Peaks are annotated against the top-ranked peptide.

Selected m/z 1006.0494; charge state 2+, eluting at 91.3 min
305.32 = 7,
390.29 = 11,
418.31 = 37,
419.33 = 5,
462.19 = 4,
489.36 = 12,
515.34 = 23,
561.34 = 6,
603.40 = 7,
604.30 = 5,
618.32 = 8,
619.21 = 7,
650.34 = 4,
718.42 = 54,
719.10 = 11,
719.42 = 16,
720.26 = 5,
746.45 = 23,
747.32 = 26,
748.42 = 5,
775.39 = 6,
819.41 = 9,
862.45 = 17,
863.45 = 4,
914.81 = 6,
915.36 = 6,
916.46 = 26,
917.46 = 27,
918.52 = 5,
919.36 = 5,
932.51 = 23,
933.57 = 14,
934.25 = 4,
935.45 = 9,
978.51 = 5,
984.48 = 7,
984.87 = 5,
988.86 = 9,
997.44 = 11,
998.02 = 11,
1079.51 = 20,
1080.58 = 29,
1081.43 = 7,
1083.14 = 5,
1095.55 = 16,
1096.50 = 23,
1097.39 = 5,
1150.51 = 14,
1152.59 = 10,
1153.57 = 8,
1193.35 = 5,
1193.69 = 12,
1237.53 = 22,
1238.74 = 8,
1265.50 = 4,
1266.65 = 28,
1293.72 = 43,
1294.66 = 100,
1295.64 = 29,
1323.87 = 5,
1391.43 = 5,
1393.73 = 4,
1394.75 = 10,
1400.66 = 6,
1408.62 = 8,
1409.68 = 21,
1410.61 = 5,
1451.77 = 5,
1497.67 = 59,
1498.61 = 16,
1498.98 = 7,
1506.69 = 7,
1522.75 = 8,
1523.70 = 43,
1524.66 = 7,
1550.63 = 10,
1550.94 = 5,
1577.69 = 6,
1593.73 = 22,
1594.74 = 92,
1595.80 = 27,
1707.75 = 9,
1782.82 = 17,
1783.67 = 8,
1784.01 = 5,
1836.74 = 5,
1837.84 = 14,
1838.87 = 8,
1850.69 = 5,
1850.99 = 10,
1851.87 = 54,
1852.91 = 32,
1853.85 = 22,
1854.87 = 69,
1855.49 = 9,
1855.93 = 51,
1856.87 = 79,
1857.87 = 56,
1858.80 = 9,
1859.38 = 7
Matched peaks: 462.19 [y(3) +WTR] | 561.34 [y(4) +V] | 618.32 [y(5) +G] | 746.45 [y(7) +GA] | 916.46 [y(9) +GL] | 1079.51 [y(10) +Y] | 1293.72 [y(12) +TL] | 1408.62 [y(13) +D] | 1522.75 [y(14) +N] | 1593.73 [y(15) +A] | 418.31 [b(1) +(+304.21)-I] | 489.36 [b(2) +A] | 603.40 [b(3) +N] | 718.42 [b(4) +D] | 819.41 [b(5) +T] | 932.51 [b(6) +L] | 1095.55 [b(7) +Y] | 1152.59 [b(8) +G] | 1393.73 [b(11) +LGA] | 390.29 [a(1)] | 998.02 [precursor-NH3++] | 419.33 [b(1) isotope] | 933.57 [b(6) isotope] | 1153.57 [b(8) isotope]
Suggested sequence: (+304.21)-IANDTLYGLGAGVWTR
Assignment confidence: 0.99
Calculated mass: 2010.0859 Da
Intensity explained: 23%
Organism: Streptomyces formicae
Neutral mass: 2010.084 Da

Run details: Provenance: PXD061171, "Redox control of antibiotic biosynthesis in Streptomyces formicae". This one is from Streptomyces formicae. Sample details: material: whole-cell biomass; medium: SFM agar; time: 5 days growth. The proteins were cleaved with trypsin. Acquired on Orbitrap Eclipse with CID. Expect fragment mass errors of up to 0.5 m/z.